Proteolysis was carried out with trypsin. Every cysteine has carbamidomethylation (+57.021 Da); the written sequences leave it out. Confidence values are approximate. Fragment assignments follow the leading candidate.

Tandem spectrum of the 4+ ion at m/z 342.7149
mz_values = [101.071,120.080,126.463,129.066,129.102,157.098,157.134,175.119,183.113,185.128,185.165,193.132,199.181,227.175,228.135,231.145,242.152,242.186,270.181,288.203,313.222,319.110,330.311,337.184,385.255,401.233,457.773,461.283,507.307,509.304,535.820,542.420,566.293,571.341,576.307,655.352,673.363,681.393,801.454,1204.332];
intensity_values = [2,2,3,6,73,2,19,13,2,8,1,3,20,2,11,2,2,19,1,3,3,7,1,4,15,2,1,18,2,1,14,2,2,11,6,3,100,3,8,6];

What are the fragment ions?
| m/z | ion |
|---|---|
| 175.119 | y1 +R |
| 461.283 | y4 +GTK |
| 231.145 | y4^2+ |
| 576.307 | y5 +D |
| 673.363 | y6 +P |
| 337.184 | y6^2+ |
| 801.454 | y7 +K |
| 401.233 | y7^2+ |
| 457.773 | y8^2+ +L |
| 507.307 | y9^2+ +V |
| 535.820 | y10^2+ +G |
| 571.341 | y11^2+ +A |
| 227.175 | b2 +LL |
| 655.352 | y6-H2O |
| 199.181 | a2 |
| 101.071 | int(AG-CO) |
| 129.066 | int(AG) |
| 129.102 | int(GV-CO) |
| 157.098 | int(GV) |
| 157.134 | int(LA-CO) |
| 185.128 | int(LA) |
| 228.135 | int(AGV) |
| 242.186 | int(LK) |
| 270.181 | int(GVL) |

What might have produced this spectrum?
LLAGVLKPDGTKR
Conf.: very high

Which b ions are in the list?
b2.

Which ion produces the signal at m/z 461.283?
At m/z 461.283 the ion is y4, which denotes the last 4 residues (GTKR), charge 1+.

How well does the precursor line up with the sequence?
The theoretical m/z is 342.7147, which gives an error of +0.6 ppm.